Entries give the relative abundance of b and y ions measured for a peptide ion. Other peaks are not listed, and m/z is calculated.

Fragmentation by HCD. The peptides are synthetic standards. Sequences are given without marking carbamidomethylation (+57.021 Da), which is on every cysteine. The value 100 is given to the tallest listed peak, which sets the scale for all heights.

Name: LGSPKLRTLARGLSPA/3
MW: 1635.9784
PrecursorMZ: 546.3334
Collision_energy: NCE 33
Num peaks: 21
171.113 17 b(2)
187.108 17 y(2)
258.145 5 b(3)
274.140 2 y(3)
376.742 1 b(7)++
427.266 1 b(8)++
483.293 1 b(5)
521.312 2 y(10)++
577.854 6 y(11)++
597.378 7 b(11)++
600.346 1 y(6)
625.888 2 b(12)++
641.901 9 y(12)++
671.383 2 y(7)
682.430 2 b(13)++
690.428 67 y(13)++
725.946 17 b(14)++
733.944 27 y(14)++
762.454 100 y(15)++
784.468 1 y(8)
885.515 1 y(9)

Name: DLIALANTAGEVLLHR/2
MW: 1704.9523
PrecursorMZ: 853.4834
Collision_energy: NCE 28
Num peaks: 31
175.119 16 y(1)
229.118 36 b(2)
312.178 26 y(2)
342.202 61 b(3)
413.239 100 b(4)
425.262 20 y(3)
526.324 31 b(5)
538.346 16 y(4)
555.307 3 y(10)++
590.825 9 y(11)++
597.361 24 b(6)
637.414 14 y(5)
647.367 18 y(12)++
682.886 48 y(13)++
711.404 2 b(7)
739.428 21 y(14)++
766.457 7 y(6)
795.970 3 y(15)++
812.451 15 b(8)
823.478 47 y(7)
883.488 2 b(9)
894.516 44 y(8)
995.563 45 y(9)
1069.552 6 b(11)
1109.606 76 y(10)
1168.621 8 b(12)
1180.643 98 y(11)
1281.705 2 b(13)
1293.727 37 y(12)
1364.765 32 y(13)
1531.848 6 b(15)

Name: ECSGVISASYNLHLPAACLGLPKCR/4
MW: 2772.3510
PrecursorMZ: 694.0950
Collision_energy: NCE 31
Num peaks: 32
175.119 34 y(1)
280.652 24 y(4)++
290.081 36 b(2)
365.705 10 y(6)++
377.113 10 b(3)
422.247 6 y(7)++
434.134 12 b(4)
498.267 6 y(13)+++
502.262 16 y(8)++
533.202 15 b(5)
537.781 8 y(9)++
560.297 94 y(4)
573.300 12 y(10)++
621.826 57 y(11)++
646.286 7 b(6)
657.341 36 y(17)+++
678.368 30 y(12)++
681.021 23 y(18)+++
710.031 100 y(19)+++
730.403 58 y(6)
746.897 31 y(13)++
747.726 61 y(20)+++
843.487 13 y(7)
860.461 25 y(15)++
941.993 13 y(16)++
985.509 36 y(17)++
1003.518 14 y(8)
1021.027 20 y(18)++
1064.543 45 y(19)++
1121.085 16 y(20)++
1242.645 47 y(11)
1242.646 47 y(23)++

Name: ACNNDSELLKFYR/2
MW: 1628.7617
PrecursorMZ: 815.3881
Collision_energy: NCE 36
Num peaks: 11
175.119 57 y(1)
232.075 60 b(2)
338.182 42 y(2)
485.251 98 y(3)
613.346 100 y(4)
726.430 57 y(5)
839.514 76 y(6)
1055.588 100 y(8)
1170.615 48 y(9)
1284.658 49 y(10)
1398.701 73 y(11)